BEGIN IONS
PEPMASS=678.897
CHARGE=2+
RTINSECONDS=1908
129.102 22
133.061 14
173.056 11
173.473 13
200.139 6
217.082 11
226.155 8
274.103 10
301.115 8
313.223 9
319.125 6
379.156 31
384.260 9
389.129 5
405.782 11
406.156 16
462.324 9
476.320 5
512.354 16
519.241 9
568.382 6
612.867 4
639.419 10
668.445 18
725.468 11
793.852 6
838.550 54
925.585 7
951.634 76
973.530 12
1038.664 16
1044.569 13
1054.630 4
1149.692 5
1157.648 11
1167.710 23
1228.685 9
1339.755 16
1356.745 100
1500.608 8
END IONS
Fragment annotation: 133.061 [y1+]; 319.125 [y3+]; 406.156 [y4+]; 519.241 [y5+]; 973.530 [y10+]; 1044.569 [y11+]; 1157.648 [y12+]; 1228.685 [y13+]; 200.139 [b2+]; 313.223 [b3+]; 384.260 [b4+]; 512.354 [b5+]; 668.445 [b7+]; 725.468 [b8+]; 838.550 [b9+]; 951.634 [b10+]; 476.320 [b10++]; 1038.664 [b11+]; 1167.710 [b12+]; 612.867 [b13++]; 173.056 [y2-NH3+]; 301.115 [y3-H2O+]; 389.129 [y4-NH3+]; 1149.692 [b12-H2O+]; 217.082 [internal SE]; 274.103 [internal SEG]
Peptide: KAIAKGVGIISEGN (99%)
Mods: none
Elemental formula: C59H105N17O19
Cleavages seen: 12 of 13
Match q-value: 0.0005
Order not fixed by the main ion series: G6-V7

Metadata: The sample comes from Homo sapiens. Peptides presented by HLA-DQ8 were immunopurified from one EBV-transformed B lymphoblastoid cell line to identify linear, spliced and modified peptides. The design is a single sample split into HPLC fractions, with no comparison between conditions. Experimental condition: material: B lymphoblastoid cells (EBV-transformed), HLA-DQ8 immunopurified peptides; extract: anti-HLA-DQ immunoaffinity, acid elution. Enzyme field: none; sample not digested. Instrument of acquisition: Orbitrap Fusion.